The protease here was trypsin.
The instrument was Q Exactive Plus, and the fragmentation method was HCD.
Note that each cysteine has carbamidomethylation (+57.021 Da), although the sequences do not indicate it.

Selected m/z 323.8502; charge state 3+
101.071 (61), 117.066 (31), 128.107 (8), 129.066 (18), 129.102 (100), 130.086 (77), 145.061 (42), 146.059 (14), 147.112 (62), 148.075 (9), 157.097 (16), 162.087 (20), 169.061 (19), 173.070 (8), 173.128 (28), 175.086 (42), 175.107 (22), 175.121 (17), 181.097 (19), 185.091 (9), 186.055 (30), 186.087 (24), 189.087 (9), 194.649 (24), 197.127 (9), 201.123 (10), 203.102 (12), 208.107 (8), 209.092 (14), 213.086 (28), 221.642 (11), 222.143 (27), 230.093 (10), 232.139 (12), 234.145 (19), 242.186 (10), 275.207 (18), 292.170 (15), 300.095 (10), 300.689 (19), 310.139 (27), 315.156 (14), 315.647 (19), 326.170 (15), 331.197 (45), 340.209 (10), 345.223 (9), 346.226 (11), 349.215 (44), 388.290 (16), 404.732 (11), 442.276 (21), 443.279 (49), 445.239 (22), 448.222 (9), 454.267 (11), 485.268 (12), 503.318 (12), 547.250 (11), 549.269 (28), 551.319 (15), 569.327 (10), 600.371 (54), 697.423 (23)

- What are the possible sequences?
  SGQPPDLKK [very strong, 99%]

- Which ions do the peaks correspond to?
  101.071 is immonium Q, 117.066 is a2, 129.102 is y1-H2O, 130.086 is y1-NH3, 145.061 is b2, 147.112 is y1, 194.649 is y3 2+, 275.207 is y2, 300.689 is y5 2+, 310.139 is int(PPD), 326.170 is int(PDL), 340.209 is y6-H2O 2+, 349.215 is y6 2+, 388.290 is y3, 404.732 is y7-NH3 2+, 454.267 is int(PDLK), 485.268 is precursor 2+, 503.318 is y4, 551.319 is int(PPDLK), 600.371 is y5, 697.423 is y6